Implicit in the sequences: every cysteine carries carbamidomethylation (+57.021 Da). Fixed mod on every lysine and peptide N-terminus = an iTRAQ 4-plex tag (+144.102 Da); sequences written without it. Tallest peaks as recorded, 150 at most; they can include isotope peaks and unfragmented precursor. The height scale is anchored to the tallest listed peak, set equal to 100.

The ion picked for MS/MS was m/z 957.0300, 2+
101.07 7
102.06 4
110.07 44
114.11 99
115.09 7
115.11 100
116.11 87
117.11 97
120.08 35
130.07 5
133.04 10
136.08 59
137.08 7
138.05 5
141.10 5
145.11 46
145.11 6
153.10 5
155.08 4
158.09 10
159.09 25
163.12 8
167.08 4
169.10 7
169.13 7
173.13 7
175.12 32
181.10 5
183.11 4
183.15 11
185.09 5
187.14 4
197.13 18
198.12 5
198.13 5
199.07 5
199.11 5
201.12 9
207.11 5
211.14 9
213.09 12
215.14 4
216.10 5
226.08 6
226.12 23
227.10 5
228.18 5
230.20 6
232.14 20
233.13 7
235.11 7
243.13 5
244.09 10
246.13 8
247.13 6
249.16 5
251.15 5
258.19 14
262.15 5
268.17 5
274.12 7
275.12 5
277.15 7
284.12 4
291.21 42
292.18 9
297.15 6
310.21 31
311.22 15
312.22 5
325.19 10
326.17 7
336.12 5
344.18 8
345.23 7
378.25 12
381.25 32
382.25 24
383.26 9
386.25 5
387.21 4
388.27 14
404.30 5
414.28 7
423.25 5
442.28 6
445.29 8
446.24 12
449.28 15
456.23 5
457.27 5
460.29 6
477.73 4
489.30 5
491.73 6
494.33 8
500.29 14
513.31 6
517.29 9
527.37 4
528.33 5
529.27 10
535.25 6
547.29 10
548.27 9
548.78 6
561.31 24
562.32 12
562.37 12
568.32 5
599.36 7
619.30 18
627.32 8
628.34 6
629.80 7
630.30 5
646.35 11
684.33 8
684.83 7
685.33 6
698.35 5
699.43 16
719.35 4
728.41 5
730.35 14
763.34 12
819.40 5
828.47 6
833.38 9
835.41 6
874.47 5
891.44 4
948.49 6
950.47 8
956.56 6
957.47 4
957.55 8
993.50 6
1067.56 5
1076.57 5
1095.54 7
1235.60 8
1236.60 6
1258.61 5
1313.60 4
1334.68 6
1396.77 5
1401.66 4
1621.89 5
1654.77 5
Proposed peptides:
  FPQPLNMLEHLASK - near certain, 99%
PTMs: only the fixed ones
Theoretical neutral mass: 1912.0484 Da
Precursor mass error: -1.6 ppm
Explained intensity: 38%
Bonds covered: 8 of 13
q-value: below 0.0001
From protein: Neutral alpha-glucosidase AB (Ganab, Q8BHN3)
Taxon: Mus musculus
Precursor neutral mass: 1912.045 Da
Order taken from the database: P2-Q3, P4-L8
Peaks accounted for: 101.07 immonium Q, 102.06 immonium E, 110.07 immonium H, 114.11 reporter ion, 115.11 reporter ion, 116.11 reporter ion, 117.11 reporter ion, 120.08 immonium F, 145.11 tag ion, 291.21 y(1), 292.18 b(1), 378.25 y(2), 449.28 y(3), 489.30 a(3), 517.29 b(3), 562.37 y(4), 699.43 y(5), 828.47 y(6), 1334.68 b(10)-NH3, 1396.77 y(11), 1621.89 y(13)

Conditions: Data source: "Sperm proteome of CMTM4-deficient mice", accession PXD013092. The biological material was derived from Mus musculus. Sample details: material: sperm; itraq mix: Cmtm4 knockout and wild type. Proteins were cut into peptides with trypsin. MS used: Q Exactive.